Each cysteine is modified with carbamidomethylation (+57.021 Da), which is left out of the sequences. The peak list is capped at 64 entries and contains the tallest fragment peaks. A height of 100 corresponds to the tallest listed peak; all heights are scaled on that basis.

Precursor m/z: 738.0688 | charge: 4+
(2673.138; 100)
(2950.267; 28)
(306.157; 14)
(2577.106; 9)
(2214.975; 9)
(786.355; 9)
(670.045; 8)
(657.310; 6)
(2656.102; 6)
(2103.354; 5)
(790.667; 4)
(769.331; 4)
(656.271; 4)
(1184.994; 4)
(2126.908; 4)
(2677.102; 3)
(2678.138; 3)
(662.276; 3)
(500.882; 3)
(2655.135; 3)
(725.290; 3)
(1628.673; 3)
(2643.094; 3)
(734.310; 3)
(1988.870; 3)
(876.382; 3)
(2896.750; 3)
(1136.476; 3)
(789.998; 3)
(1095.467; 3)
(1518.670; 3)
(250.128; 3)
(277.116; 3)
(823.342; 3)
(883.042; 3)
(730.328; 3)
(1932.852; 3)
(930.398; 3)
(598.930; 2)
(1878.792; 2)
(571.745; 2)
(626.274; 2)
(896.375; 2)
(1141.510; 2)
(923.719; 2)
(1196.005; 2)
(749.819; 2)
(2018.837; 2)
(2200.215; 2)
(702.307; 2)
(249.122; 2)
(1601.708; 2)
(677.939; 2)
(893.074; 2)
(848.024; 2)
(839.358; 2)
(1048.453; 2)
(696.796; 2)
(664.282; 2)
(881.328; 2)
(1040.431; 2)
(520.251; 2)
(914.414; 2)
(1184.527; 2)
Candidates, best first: unassigned
Observed mass: 2948.246 Da

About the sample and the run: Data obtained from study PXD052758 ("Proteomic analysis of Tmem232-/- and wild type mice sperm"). Sample origin: Mus musculus. Enzymatic digestion was performed using trypsin. Spectra from timsTOF Pro. Fragment peaks have been charge-reduced to 1+ wherever their charge could be determined.